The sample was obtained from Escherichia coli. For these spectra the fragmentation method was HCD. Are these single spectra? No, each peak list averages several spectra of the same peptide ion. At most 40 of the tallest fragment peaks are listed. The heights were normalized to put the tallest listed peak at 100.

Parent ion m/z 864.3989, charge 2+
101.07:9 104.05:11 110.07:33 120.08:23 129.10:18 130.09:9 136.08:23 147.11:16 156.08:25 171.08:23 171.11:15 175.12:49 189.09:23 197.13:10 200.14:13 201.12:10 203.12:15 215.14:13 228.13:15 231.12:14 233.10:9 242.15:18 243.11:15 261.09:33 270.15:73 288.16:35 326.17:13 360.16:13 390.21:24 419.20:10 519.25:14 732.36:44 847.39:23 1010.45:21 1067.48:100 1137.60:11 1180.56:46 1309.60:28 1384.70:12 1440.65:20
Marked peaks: 175.12 y1 | 390.21 y3 | 519.25 y4 | 732.36 y6 | 847.39 y7 | 1010.45 y8 | 1067.48 y9 | 1180.56 y10 | 1309.60 y11 | 1440.65 y12 | 189.09 b2 | 288.16 b3 | 419.20 b4 | 171.08 b2-18 | 270.15 b3-18 | 171.11 internal IG | 201.12 internal TV | 203.12 internal VM-28 | 231.12 internal VM | 233.10 internal ME-28 | 261.09 internal ME | 360.16 internal VME | 101.07 imm(Q) | 104.05 imm(M) | 136.08 imm(Y)
Top hit: STVMEIGYDNVESQR
Certainty: 0.99
Modifications: none
Elemental formula: C71H114N20O28S
Protein match: Maltoporin (lamB, P02943)
Residues: 346-360